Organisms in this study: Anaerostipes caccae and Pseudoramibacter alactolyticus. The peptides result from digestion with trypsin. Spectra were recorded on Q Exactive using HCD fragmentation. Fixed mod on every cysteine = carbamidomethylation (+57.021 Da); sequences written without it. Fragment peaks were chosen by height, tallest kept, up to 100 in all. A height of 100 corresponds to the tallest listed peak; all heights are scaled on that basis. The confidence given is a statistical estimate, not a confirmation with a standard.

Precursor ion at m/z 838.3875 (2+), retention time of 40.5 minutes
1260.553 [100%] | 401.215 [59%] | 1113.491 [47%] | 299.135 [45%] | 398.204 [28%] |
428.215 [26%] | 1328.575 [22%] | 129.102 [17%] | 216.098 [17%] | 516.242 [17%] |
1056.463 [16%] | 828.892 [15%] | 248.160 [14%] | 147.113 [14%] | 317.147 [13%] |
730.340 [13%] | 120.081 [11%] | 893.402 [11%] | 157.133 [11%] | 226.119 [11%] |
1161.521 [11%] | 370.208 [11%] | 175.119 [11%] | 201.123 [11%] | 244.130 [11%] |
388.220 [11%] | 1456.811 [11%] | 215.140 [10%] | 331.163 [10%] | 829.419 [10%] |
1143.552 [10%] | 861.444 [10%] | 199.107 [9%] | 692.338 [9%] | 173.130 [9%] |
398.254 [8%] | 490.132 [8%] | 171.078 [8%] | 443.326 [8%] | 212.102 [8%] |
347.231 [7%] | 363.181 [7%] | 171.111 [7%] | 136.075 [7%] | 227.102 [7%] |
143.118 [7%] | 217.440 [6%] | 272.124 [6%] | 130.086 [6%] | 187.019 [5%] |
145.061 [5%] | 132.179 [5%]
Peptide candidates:
#1 SGATVFGYYVDDPER - 0.99
Chemical formula: C75H106N18O26
Precursor mass error: +4.7 ppm
Intensity explained: 56%
Bond coverage: 11 of 14
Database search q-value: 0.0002
Protein: Glucose-1-phosphate thymidylyltransferase (rfbA, B0MHD0)
Species: Anaerostipes caccae
Peak annotations: 120.081 imm. F, 136.075 imm. Y, 145.061 b_2, 173.130 internal TV-CO, 175.119 y_1, 199.107 internal PE-CO, 201.123 internal TV, 216.098 b_3, 227.102 internal PE, 299.135 b_4-H2O, 317.147 b_4, 398.204 b_5-H2O, 401.215 y_3, 516.242 y_4, 730.340 y_6, 893.402 y_7, 1056.463 y_8, 1113.491 y_9, 1260.553 y_10